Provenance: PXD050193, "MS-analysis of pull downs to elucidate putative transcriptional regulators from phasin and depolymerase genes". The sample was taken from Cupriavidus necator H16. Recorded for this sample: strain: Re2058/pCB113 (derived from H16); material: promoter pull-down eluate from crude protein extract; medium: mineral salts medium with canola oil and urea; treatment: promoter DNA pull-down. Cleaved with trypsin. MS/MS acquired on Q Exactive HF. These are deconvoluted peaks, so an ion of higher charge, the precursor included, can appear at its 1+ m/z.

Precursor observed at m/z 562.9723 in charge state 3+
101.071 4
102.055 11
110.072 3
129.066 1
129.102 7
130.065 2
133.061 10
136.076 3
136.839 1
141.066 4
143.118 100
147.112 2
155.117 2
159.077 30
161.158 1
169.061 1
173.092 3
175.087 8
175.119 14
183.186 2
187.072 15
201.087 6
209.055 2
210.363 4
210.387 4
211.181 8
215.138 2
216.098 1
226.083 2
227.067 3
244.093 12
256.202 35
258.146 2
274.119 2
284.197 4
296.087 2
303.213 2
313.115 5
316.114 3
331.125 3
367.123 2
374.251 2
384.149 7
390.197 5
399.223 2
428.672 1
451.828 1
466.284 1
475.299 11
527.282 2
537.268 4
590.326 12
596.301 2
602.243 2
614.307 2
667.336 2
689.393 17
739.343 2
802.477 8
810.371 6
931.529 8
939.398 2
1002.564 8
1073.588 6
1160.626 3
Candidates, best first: {"(cam)-LIDQSAAEIVDTAKR": "75%", "something else": "25%"}
Precursor neutral mass: 1685.895 Da
Peak annotations:
101.071  immonium Q
102.055  immonium E
141.066  SA-H2O internal
143.118  a1
159.077  SA internal
173.092  TA internal
175.119  y1
201.087  AE internal
216.098  QS internal
244.093  DQ internal
256.202  a2
284.197  b2
303.213  y2
313.115  DQS-H2O internal
331.125  DQS internal
374.251  y3
399.223  b3
475.299  y4
527.282  b4
590.326  y5
596.301  b5-H2O
667.336  b6-H2O
689.393  y6
802.477  y7
1002.564  y9
1073.588  y10
1160.626  y11